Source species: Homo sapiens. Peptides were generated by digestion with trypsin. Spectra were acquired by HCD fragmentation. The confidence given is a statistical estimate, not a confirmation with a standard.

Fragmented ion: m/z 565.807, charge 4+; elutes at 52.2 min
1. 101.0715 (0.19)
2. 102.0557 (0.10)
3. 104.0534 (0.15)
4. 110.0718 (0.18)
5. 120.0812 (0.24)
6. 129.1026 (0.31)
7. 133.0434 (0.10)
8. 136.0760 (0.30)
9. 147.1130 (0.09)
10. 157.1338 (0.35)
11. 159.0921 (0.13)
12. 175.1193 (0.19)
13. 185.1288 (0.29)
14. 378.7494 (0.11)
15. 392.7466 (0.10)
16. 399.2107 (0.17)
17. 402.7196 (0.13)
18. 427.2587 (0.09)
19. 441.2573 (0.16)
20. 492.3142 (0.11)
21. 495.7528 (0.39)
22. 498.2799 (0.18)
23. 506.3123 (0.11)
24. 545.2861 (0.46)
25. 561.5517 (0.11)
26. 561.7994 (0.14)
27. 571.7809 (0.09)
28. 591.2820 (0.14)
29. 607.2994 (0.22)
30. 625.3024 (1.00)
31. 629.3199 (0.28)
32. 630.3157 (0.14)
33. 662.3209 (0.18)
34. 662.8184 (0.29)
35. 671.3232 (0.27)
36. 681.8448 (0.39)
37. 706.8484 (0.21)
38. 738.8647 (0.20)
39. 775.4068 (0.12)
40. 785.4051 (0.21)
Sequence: IRKLC[+57.0215]LNIC[+57.0215]VGESGDRLTR, probability 90%
Formula: C93H166N32O29S2
Theoretical neutral mass: 2259.1940 Da
From protein: Large ribosomal subunit protein uL5 (RPL11, P62913)
Taxon: Homo sapiens
Measured neutral mass: 2259.199 Da
Labelled peaks:
1. 101.0715 (0.19) (?)
2. 102.0557 (0.10) (E immonium)
3. 104.0534 (0.15) (?)
4. 110.0718 (0.18) (?)
5. 120.0812 (0.24) (?)
6. 129.1026 (0.31) (?)
7. 133.0434 (0.10) (C(cam) immonium)
8. 136.0760 (0.30) (?)
9. 147.1130 (0.09) (?)
10. 157.1338 (0.35) (?)
11. 159.0921 (0.13) (?)
12. 175.1193 (0.19) (y1)
13. 185.1288 (0.29) (?)
14. 378.7494 (0.11) (?)
15. 392.7466 (0.10) (b6++)
16. 399.2107 (0.17) (?)
17. 402.7196 (0.13) (y7++)
18. 427.2587 (0.09) (?)
19. 441.2573 (0.16) (b7-NH3++)
20. 492.3142 (0.11) (?)
21. 495.7528 (0.39) (y9++)
22. 498.2799 (0.18) (?)
23. 506.3123 (0.11) (b8++)
24. 545.2861 (0.46) (y10++)
25. 561.5517 (0.11) (parent-NH3++++)
26. 561.7994 (0.14) (parent-NH3++++ isotope)
27. 571.7809 (0.09) (?)
28. 591.2820 (0.14) (?)
29. 607.2994 (0.22) (?)
30. 625.3024 (1.00) (y11++)
31. 629.3199 (0.28) (?)
32. 630.3157 (0.14) (?)
33. 662.3209 (0.18) (?)
34. 662.8184 (0.29) (?)
35. 671.3232 (0.27) (?)
36. 681.8448 (0.39) (y12++)
37. 706.8484 (0.21) (?)
38. 738.8647 (0.20) (y13++)
39. 775.4068 (0.12) (?)
40. 785.4051 (0.21) (?)